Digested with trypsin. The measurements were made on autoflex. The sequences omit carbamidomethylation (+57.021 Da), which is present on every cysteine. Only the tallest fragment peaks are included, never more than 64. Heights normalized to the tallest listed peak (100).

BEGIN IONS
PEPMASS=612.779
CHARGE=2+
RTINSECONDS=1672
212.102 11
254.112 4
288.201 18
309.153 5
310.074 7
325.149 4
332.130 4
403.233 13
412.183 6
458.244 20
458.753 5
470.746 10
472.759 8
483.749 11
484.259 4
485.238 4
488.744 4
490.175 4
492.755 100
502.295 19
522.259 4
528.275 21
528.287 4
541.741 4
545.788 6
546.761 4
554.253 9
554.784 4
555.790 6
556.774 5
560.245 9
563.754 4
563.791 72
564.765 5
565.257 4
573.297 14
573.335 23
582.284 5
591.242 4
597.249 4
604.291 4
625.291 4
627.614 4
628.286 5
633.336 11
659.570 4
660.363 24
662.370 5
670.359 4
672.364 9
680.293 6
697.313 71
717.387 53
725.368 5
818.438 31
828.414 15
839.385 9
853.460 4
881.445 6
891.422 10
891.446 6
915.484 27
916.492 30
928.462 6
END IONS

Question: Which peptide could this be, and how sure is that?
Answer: AAS[Phospho]PTGSAVDIR
Probability: 99%

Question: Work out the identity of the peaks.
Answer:
y2 +IR	288.20
y3 +D	403.23
y4 +V	502.30
y5 +A	573.34
y6 +S	660.36
y7 +G	717.39
y8 +T	818.44
y9 +P	915.48
y9 2+	458.24
y10 2+ +S[Phospho]	541.74
b3 +AAS[Phospho]	310.07
y10-H3PO4 2+	492.76
y11-H3PO4 2+	528.28
b3-H3PO4	212.10
b4-H3PO4	309.15
b5-H2O	490.18
b7-H3PO4	554.25
b8-H3PO4	625.29
b10-H3PO4	839.39
precursor-H3PO4 2+	563.79
y9 13C	916.49

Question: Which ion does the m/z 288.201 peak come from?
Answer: The peak at m/z 288.201 belongs to y2, i.e. the last 2 residues (IR), charge 1+.